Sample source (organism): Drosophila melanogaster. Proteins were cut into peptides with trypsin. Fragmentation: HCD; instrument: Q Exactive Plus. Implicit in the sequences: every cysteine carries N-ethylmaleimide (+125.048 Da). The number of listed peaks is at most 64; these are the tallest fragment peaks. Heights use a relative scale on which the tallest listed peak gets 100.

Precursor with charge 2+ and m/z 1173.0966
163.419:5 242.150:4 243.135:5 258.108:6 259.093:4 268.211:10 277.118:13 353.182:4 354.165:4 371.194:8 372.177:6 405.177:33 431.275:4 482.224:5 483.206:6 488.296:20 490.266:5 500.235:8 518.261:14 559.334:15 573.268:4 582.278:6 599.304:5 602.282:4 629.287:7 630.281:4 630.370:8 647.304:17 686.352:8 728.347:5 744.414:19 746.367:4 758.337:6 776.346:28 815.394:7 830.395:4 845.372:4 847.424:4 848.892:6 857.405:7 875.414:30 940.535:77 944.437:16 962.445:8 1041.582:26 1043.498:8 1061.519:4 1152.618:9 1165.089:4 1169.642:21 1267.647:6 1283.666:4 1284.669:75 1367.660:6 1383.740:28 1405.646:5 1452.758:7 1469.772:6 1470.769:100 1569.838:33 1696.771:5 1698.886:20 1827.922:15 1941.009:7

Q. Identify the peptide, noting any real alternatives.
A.
- FEQLEEVSVDQTPVNAAGYLK[Label:13C(6)15N(2)] (confidence 99%)

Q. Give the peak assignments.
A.
| m/z | ion |
|---|---|
| 268.211 | y2 |
| 431.275 | y3 |
| 488.296 | y4 |
| 559.334 | y5 |
| 630.370 | y6 |
| 744.414 | y7 |
| 940.535 | y9 |
| 1041.582 | y10 |
| 1169.642 | y11 |
| 1284.669 | y12 |
| 1383.740 | y13 |
| 1470.769 | y14 |
| 1569.838 | y15 |
| 1698.886 | y16 |
| 1827.922 | y17 |
| 1941.009 | y18 |
| 277.118 | b2 |
| 405.177 | b3 |
| 518.261 | b4 |
| 647.304 | b5 |
| 776.346 | b6 |
| 875.414 | b7 |
| 962.445 | b8 |
| 1061.519 | b9 |
| 1405.646 | b12 |
| 1152.618 | y11-NH3 |
| 1267.647 | y12-NH3 |
| 1452.758 | y14-H2O |
| 630.281 | b5-NH3 |
| 758.337 | b6-H2O |
| 857.405 | b7-H2O |
| 944.437 | b8-H2O |
| 1043.498 | b9-H2O |
| 490.266 | a4 |
| 847.424 | a7 |
| 242.150 | internal-QL |
| 243.135 | internal-LE |
| 258.108 | internal-EQ |
| 259.093 | internal-EE |
| 353.182 | internal-EQL-H2O |
| 354.165 | internal-LEE-H2O |
| 371.194 | internal-EQL |
| 372.177 | internal-LEE |
| 500.235 | internal-EQLE |